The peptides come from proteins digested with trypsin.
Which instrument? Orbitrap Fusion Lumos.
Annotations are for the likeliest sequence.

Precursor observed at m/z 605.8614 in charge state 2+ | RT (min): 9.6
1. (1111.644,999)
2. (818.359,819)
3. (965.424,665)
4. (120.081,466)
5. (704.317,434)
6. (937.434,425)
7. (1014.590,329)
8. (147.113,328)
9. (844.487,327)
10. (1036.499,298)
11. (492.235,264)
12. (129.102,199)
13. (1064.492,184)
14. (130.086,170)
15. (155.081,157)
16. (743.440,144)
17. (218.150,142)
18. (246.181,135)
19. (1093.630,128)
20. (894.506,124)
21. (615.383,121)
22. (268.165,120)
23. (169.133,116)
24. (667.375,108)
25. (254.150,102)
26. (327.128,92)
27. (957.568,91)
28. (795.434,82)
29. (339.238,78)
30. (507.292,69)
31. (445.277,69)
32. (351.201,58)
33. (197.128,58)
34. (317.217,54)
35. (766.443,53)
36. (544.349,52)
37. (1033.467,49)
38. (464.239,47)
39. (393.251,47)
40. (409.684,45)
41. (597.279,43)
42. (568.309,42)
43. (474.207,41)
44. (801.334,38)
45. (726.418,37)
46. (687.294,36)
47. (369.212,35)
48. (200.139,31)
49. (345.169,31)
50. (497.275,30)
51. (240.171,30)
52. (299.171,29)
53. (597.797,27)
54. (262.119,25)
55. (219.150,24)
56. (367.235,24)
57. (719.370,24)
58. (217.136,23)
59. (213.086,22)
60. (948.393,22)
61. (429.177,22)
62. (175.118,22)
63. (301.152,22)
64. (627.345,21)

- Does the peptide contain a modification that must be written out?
  No, none.

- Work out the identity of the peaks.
  147.113 [y1], 218.150 [y2], 317.217 [y3], 445.277 [y4], 544.349 [y5], 615.383 [y6], 743.440 [y7], 844.487 [y8], 957.568 [y9], 1014.590 [y10], 1111.644 [y11], 197.128 [b2], 254.150 [b3], 367.235 [b4], 667.375 [b7], 766.443 [b8], 894.506 [b9], 129.102 [y1-H2O], 130.086 [y1-NH3], 200.139 [y2-H2O], 726.418 [y7-NH3], 1093.630 [y11-H2O], 169.133 [a2], 339.238 [a4], 268.165 [int. PGL], 299.171 [int. QAV], 301.152 [int. TQA], 369.212 [int. PGLT], 497.275 [int. PGLTQ], 568.309 [int. PGLTQA], 219.150 [y2 iso1]

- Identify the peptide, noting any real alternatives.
  VPGLTQAVQVAK - 99%